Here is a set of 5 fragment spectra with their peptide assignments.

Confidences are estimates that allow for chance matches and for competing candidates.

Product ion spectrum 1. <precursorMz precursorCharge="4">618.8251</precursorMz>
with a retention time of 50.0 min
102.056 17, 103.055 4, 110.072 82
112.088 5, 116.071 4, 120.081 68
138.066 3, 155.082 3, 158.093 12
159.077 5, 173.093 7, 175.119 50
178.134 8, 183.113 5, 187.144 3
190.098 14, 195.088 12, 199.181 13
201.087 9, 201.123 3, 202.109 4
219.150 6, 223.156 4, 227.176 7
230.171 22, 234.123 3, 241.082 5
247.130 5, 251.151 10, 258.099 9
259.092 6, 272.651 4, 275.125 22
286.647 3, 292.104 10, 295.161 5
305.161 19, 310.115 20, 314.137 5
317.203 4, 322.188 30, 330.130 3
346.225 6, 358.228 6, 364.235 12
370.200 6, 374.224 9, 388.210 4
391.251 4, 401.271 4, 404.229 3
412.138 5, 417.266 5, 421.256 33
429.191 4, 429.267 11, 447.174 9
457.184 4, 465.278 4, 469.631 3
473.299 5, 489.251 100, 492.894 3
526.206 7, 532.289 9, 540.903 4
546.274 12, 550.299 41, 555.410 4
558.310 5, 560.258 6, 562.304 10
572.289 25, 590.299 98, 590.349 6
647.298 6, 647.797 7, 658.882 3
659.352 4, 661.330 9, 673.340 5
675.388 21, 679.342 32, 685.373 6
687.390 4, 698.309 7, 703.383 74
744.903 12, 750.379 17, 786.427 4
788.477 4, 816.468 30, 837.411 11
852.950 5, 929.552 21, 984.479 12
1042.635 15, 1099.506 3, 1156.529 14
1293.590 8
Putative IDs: {"(+229.16)-SGDTLLLLHHGDFSAEEVFR": 0.99}
Annotation: 102.06 Imm-E | 110.07 Imm-H | 112.09 Imm-R-NH3 | 120.08 Imm-F | 158.09 y1-NH3 | 159.08 internal SA | 173.09 internal AE-CO | 175.12 y1 | 195.09 internal HG | 199.18 internal LL-CO | 201.09 internal AE | 223.16 internal LH-CO | 227.18 internal LL | 230.17 cleaved tag | 241.08 internal EE-H2O | 247.13 internal HH-CO | 251.15 internal LH | 259.09 internal EE | 275.13 internal HH | 305.16 y2-NH3 | 310.12 internal HGD | 317.20 b1 | 322.19 y2 | 330.13 internal AEE | 364.24 internal LLH | 374.22 b2 | 388.21 internal LHH | 404.23 y3-NH3 | 421.26 y3 | 447.17 internal HHGD | 457.18 internal HGDF | 489.25 b3 | 532.29 y4-H2O | 550.30 y4 | 562.30 a4 | 572.29 b4-H2O | 590.30 b4 | 590.35 b9(2+) | 647.30 y11(2+) | 647.80 y11(2+) iso1 | 658.88 b10(2+) | 661.33 y5-H2O | 675.39 a5 | 679.34 y5 | 685.37 b5-H2O | 687.39 b11(2+) | 703.38 b5 | 744.90 b12(2+) | 750.38 y6 | 788.48 a6 | 816.47 b6 | 837.41 y7 | 852.95 b14-H2O(2+) | 929.55 b7 | 984.48 y8 | 1042.64 b8 | 1099.51 y9 | 1156.53 y10 | 1293.59 y11

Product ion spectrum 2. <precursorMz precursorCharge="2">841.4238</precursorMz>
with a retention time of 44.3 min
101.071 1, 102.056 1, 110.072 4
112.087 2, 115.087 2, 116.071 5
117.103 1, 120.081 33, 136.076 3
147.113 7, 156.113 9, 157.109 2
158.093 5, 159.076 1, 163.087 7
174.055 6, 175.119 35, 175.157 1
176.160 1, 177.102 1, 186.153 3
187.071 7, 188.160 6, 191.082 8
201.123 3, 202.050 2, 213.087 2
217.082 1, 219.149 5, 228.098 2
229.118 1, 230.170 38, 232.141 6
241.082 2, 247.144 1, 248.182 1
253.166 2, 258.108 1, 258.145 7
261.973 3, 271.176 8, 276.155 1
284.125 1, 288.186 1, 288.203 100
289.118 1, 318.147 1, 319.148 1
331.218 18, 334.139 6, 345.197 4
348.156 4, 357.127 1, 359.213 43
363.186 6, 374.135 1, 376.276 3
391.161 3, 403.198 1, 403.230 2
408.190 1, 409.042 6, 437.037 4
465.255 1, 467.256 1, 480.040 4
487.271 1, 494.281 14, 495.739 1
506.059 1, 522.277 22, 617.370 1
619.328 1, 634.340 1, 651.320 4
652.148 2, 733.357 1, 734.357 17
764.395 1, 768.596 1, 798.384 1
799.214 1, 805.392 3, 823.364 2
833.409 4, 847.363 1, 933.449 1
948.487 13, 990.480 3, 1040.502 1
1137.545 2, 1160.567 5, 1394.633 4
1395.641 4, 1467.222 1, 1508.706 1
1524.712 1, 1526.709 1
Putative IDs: {"(+229.16)-EYPDAQGFAADIR": 0.99}
Annotation: 101.07 Imm-Q | 102.06 Imm-E | 112.09 Imm-R-NH3 | 120.08 Imm-F | 136.08 Imm-Y | 157.11 y1-H2O | 158.09 y1-NH3 | 159.08 internal DA-CO | 175.12 y1 | 187.07 internal DA | 201.12 internal DI-CO | 213.09 internal PD | 229.12 internal DI | 230.17 cleaved tag | 258.11 internal AAD | 271.18 y2-NH3 | 284.13 internal PDA | 288.20 y2 | 331.22 a1 | 359.21 b1 | 403.23 y3 | 494.28 a2 | 522.28 b2 | 619.33 b3 | 734.36 b4 | 805.39 b5 | 933.45 b6 | 948.49 y9 | 990.48 b7 | 1137.55 b8 | 1160.57 y11 | 1394.63 b11 | 1395.64 b11 iso1

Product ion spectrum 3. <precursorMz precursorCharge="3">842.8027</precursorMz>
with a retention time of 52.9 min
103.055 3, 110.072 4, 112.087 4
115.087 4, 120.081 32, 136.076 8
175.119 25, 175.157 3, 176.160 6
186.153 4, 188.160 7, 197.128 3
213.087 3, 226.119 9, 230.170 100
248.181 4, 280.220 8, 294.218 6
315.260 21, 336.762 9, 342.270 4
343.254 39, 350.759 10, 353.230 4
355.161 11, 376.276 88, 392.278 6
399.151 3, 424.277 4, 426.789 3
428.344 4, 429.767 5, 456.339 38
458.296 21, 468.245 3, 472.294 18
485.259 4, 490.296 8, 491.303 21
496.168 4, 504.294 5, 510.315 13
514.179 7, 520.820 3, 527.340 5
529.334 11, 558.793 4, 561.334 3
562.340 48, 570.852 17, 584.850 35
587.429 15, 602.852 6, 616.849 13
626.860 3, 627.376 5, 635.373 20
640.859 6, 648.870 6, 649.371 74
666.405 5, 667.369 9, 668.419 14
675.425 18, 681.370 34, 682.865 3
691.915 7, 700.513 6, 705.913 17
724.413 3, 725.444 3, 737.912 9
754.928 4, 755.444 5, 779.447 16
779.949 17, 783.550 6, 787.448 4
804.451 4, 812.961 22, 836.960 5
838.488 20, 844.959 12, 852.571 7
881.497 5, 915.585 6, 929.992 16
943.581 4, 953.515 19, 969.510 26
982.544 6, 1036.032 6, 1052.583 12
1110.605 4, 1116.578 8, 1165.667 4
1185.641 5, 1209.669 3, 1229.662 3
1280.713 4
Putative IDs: {"(+229.16)-ILPDGEDFLAVQTSQGVPVRR": 0.99}
Annotation: 112.09 Imm-R-NH3 | 120.08 Imm-F | 175.12 y1 | 230.17 cleaved tag | 315.26 a1 | 343.25 b1 | 353.23 internal PVR | 399.15 internal PDGE | 428.34 a2 | 456.34 b2 | 510.32 y4-NH3 | 514.18 internal PDGED | 527.34 y4 | 640.86 y12-NH3(2+) | 649.37 y12(2+) | 666.41 y6-NH3 | 668.42 b4 | 705.91 y13(2+) | 725.44 b5 | 779.45 y14(2+) | 779.95 y14(2+) iso1 | 836.96 y15(2+) | 881.50 y8-NH3 | 929.99 y17(2+) | 969.51 b7 | 982.54 y9-NH3 | 1036.03 y19(2+) | 1110.61 y10-NH3 | 1116.58 b8 | 1209.67 y11-NH3 | 1229.66 b9 | 1280.71 y12-NH3

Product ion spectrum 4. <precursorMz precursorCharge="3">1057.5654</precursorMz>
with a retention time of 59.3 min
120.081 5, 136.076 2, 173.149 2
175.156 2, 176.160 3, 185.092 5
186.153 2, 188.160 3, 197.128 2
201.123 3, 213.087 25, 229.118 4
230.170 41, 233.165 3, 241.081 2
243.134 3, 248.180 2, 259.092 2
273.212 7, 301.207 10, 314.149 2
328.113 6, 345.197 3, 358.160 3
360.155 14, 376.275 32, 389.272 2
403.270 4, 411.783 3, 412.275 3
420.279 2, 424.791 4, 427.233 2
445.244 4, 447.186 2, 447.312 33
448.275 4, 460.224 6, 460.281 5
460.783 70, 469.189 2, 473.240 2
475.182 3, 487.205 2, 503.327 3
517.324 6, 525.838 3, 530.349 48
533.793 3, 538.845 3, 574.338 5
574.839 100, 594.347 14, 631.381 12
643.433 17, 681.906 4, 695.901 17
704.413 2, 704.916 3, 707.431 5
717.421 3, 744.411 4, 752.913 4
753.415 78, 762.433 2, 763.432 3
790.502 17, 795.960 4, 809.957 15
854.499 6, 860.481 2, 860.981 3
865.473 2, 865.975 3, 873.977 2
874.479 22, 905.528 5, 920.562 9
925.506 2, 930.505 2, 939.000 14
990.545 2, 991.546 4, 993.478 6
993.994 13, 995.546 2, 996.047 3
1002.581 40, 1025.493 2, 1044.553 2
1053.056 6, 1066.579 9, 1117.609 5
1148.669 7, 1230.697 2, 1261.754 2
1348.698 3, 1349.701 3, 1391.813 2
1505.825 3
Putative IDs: {"(+229.16)-AFK(+229.16)DIDIEDLEELDPDFIM(+15.99)AK(+229.16)": 0.99}
Annotation: 120.08 Imm-F | 185.09 internal DP-CO | 201.12 internal DI-CO | 213.09 internal DP | 229.12 internal DI | 230.17 cleaved tag | 241.08 internal EE-H2O | 243.13 internal IE | 259.09 internal EE | 273.21 a1 | 301.21 b1 | 328.11 internal DPD | 358.16 internal DIE | 360.16 internal PDF | 376.28 y1 | 403.27 b3(2+) | 420.28 a2 | 447.31 y2 | 448.28 b2 | 460.78 b4(2+) | 473.24 internal PDFI | 475.18 internal DPDF | 487.21 internal EDLE | 517.32 b5(2+) | 530.35 y3-CH4SO | 533.79 y7(2+) | 574.84 b6(2+) | 594.35 y3 | 631.38 b7(2+) | 643.43 y4-CH4SO | 695.90 b8(2+) | 707.43 y4 | 744.41 b9-H2O(2+) | 753.42 b9(2+) | 790.50 y5-CH4SO | 809.96 b10(2+) | 854.50 y5 | 865.47 b11-H2O(2+) | 865.98 b11-H2O(2+) iso1 | 874.48 b11(2+) | 905.53 y6-CH4SO | 920.56 b4 | 939.00 b12(2+) | 995.55 b13(2+) | 996.05 b13(2+) iso1 | 1002.58 y7-CH4SO | 1053.06 b14(2+) | 1066.58 y7 | 1117.61 y8-CH4SO | 1148.67 b6 | 1230.70 y9-CH4SO | 1261.75 b7 | 1505.83 b9

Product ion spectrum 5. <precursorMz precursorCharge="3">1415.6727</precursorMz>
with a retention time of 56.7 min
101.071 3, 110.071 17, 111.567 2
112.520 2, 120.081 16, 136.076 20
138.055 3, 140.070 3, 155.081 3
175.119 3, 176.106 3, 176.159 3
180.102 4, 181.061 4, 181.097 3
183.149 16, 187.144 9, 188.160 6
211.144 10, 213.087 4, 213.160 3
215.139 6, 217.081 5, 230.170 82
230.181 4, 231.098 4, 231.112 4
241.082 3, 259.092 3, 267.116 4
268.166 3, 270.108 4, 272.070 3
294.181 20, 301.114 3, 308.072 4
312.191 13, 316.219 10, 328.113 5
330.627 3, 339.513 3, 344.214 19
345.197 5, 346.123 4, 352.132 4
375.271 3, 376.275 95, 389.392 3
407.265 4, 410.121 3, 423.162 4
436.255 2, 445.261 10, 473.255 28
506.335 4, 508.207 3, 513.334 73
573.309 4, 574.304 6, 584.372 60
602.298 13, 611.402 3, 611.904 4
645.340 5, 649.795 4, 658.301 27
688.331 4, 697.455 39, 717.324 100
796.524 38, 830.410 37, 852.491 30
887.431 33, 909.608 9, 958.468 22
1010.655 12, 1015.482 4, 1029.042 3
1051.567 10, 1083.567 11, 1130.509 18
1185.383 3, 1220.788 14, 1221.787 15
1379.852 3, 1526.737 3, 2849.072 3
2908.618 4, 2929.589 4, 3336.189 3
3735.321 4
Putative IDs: {"(+229.16)-NEEDIGAGDQGLM(+15.99)FGYATDETEEC(+57.02)M(+15.99)PLTIVLAHK(+229.16)": 0.99}
Annotation: 101.07 Imm-Q | 110.07 Imm-H | 120.08 Imm-F | 136.08 Imm-Y | 183.15 internal PL-CO | 187.14 internal LT-CO | 211.14 internal PL | 213.09 internal ET-H2O | 213.16 internal IV | 215.14 internal LT | 217.08 internal TD | 230.17 cleaved tag | 231.10 internal ET | 241.08 internal EE-H2O | 259.09 internal EE | 294.18 internal PLT-H2O | 301.11 internal GDQ | 308.07 internal C(+57.02)M(+15.99) | 312.19 internal PLT | 316.22 a1 | 328.11 internal TDE-H2O | 344.21 b1 | 346.12 internal TDE | 352.13 internal M(+15.99)FG | 376.28 y1 | 445.26 a2 | 473.26 b2 | 513.33 y2 | 574.30 a3 | 584.37 y3 | 602.30 b3 | 697.46 y4 | 717.32 b4 | 796.52 y5 | 830.41 b5 | 887.43 b6 | 909.61 y6 | 958.47 b7 | 1010.66 y7 | 1015.48 b8 | 1130.51 b9 | 1220.79 y9 | 1221.79 y9 iso1

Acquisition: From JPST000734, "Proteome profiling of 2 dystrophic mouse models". The sample under study is from Mus musculus. The proteins had been digested by trypsin. Mass spectrometer: Q Exactive. Fragmentation method: HCD.